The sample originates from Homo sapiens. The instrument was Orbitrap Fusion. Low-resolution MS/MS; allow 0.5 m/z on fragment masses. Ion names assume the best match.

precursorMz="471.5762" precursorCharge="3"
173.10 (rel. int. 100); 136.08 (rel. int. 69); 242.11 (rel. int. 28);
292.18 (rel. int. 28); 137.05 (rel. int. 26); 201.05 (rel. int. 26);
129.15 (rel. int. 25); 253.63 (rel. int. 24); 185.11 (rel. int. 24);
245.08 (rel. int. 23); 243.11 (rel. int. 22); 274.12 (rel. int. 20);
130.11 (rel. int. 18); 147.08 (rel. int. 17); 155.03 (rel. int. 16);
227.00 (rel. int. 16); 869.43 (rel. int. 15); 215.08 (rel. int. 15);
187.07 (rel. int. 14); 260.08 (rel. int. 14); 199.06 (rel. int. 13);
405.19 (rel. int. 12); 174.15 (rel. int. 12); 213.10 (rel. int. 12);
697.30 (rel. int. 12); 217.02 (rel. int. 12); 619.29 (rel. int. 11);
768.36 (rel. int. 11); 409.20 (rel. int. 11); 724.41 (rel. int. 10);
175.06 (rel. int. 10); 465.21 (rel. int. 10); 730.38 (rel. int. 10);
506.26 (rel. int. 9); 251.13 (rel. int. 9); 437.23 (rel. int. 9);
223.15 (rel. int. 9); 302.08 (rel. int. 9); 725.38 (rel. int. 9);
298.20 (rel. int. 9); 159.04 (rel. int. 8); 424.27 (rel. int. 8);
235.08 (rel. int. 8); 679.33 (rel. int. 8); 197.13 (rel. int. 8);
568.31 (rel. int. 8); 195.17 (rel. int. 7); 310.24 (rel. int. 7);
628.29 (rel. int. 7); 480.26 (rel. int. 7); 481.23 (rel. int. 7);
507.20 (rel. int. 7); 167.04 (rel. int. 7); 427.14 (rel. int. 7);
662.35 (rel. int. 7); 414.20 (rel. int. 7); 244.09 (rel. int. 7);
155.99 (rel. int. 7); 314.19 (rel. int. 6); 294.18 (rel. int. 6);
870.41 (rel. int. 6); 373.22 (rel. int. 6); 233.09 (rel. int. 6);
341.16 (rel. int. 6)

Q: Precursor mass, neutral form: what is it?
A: 1411.707 Da, obtained as 3 × (m/z − 1.00728).

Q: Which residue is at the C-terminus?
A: Lysine, written K.

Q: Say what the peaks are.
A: 136.08 [Imm-Y], 155.03 [y1+], 173.10 [a2+], 201.05 [b2+], 274.12 [y2-H2O+], 292.18 [y2+], 302.08 [a3+], 314.19 [b6-H2O++], 405.19 [y3+], 414.20 [b8-H2O++], 427.14 [b4-H2O+], 568.31 [y4+], 679.33 [y5-H2O+], 697.30 [y5+], 768.36 [y6+], 869.43 [y7+], 870.41 [y7+ isotope]

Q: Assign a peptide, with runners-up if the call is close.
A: SLEDVTAEYIHK(+8.01)
Match confidence: 99%
Also possible: n/a

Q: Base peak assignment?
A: The ion observed at m/z 173.10 is a2+. It represents the first 2 residues (SL), charge 1+, minus CO.

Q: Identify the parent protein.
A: Ankycorbin (RAI14, Q9P0K7), residues 667 to 678.

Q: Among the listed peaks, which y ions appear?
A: y1, y2, y3, y4, y5, y6 and y7.